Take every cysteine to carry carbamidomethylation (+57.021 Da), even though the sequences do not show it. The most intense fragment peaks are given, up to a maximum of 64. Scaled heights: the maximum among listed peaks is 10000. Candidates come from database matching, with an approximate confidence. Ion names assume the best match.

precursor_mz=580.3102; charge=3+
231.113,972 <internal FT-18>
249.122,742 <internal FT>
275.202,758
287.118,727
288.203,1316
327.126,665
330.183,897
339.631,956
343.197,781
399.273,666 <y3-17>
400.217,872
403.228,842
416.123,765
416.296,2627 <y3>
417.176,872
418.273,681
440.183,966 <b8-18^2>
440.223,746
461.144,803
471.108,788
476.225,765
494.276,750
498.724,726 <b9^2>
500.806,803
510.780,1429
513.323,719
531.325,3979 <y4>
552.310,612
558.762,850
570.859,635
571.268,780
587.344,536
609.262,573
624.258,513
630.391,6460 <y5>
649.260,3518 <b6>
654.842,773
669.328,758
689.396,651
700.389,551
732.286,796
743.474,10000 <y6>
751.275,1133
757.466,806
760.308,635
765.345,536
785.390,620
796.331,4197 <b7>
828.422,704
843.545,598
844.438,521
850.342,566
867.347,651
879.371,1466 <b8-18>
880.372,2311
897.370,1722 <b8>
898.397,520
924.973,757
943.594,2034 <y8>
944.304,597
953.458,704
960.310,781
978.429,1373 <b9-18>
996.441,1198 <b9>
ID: KCADSSFTVLVDLRK (confidence 99%)
Modifications: only the fixed ones | Elemental formula: C75H127N21O24S | Calculated monoisotopic mass: 1737.9084 Da | Matched intensity: 53% | Bonds covered: 7 of 14 | Residues the ladder does not order: K1-S6, L13-K15

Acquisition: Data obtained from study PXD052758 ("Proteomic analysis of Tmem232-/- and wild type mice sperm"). The origin of the sample is Mus musculus. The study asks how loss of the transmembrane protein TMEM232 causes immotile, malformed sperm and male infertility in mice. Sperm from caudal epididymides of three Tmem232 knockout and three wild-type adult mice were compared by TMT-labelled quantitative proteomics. The sample: material: sperm from caudal epididymis; time: 8 weeks old; multiplexed genotypes: Tmem232 knockout and wild type. Proteins were proteolysed with trypsin. For these measurements the instrument was timsTOF Pro. Multiply charged fragments may be listed at their singly charged m/z, since the data were charge-deconvoluted.